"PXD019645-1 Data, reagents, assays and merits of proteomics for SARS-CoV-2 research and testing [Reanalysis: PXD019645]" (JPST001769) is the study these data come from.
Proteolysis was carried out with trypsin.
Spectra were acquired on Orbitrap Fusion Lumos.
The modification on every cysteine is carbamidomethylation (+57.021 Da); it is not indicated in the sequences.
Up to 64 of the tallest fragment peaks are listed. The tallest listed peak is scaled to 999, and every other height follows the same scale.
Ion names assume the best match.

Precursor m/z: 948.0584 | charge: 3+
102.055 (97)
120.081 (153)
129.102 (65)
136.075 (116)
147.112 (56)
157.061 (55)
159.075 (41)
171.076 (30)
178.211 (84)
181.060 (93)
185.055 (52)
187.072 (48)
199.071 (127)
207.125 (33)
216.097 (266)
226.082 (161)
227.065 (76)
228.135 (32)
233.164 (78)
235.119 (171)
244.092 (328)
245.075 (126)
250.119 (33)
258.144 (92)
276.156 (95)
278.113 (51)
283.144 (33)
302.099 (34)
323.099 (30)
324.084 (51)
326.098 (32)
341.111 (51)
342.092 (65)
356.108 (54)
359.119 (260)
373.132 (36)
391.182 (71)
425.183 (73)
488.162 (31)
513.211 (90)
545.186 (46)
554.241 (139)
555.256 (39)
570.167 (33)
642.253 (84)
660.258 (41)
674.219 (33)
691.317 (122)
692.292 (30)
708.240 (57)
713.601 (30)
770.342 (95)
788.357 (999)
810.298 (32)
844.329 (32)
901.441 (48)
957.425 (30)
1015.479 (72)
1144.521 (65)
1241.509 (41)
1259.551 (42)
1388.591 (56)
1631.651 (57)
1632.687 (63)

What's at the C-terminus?
K (lysine).

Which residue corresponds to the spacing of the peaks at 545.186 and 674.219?
The spacing of 129.033 matches glutamate (E), whose residue mass is 129.043.

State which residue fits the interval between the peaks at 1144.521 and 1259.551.
Observed 115.030, residue mass 115.027, matched to aspartate (D).

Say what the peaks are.
* 147.11 = y1
* 276.16 = y2
* 391.18 = y3
* 554.24 = y4
* 788.36 = y6
* 901.44 = y7
* 1015.48 = y8
* 1144.52 = y9
* 1259.55 = y10
* 1388.59 = y11
* 244.09 = b2
* 359.12 = b3
* 545.19 = b5
* 674.22 = b6
* 129.10 = y1-18
* 258.14 = y2-18
* 770.34 = y6-18
* 226.08 = b2-18
* 227.07 = b2-17
* 341.11 = b3-18
* 342.09 = b3-17
* 216.10 = a2
* 159.08 = int DA-28
* 187.07 = int DA
* 207.13 = int PH-28
* 228.14 = int IN
* 235.12 = int PH
* 245.08 = int ED
* 250.12 = int NY-28
* 278.11 = int NY
* 302.10 = int DAD
* 373.13 = int NEE
* 425.18 = int NYF
* 488.16 = int NEED
* 513.21 = int PHYD
* 642.25 = int PHYDE
* 102.06 = Imm-E
* 120.08 = Imm-F
* 136.08 = Imm-Y

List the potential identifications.
NEDADENYFINEEDENLPHYDEK
Reliability: 99%

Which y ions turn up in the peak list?
y1, y2, y3, y4, y6, y7, y8, y9, y10 and y11.